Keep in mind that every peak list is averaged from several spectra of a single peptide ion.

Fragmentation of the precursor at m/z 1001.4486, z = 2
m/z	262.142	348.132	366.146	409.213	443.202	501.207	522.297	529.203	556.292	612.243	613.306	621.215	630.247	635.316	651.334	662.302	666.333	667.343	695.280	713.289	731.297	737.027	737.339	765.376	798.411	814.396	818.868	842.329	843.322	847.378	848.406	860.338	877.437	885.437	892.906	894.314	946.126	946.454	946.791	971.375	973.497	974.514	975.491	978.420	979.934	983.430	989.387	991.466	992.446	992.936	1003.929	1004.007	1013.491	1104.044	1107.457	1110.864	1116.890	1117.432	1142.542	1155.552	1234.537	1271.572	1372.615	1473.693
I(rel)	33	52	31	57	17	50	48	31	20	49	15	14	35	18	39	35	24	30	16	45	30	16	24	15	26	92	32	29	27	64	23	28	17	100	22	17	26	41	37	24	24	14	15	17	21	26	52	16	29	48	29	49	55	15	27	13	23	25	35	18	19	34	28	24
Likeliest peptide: MSFYTTEEQAYELFSR
Reliability: 99%
Modifications: none | Elemental formula: C90H128N20O30S | Calculated monoisotopic mass: 2000.8826 Da | Matched intensity: 56% | Cleavages seen: 12 of 15 | Residues the ladder does not order: M1-F3, S15-R16
Peaks accounted for: y2 262.142; b3-H2O 348.132; b3 366.146; y3 409.213; a4 501.207; y4 522.297; b4 529.203; b5-H2O 612.243; b5 630.247; y5 651.334; b6-H2O 713.289; b6 731.297; y12++ 737.339; y6 814.396; y13++ 818.868; b7-H2O 842.329; b7-H2O isotope 843.322; b7 860.338; y7 885.437; b8-H2O 971.375; b8 989.387; parent-NH3++ 992.936; y8 1013.491; b9 1117.432; y9 1142.542; y10 1271.572; y11 1372.615

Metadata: Material from Zea mays was analysed. Acquired with CID fragmentation.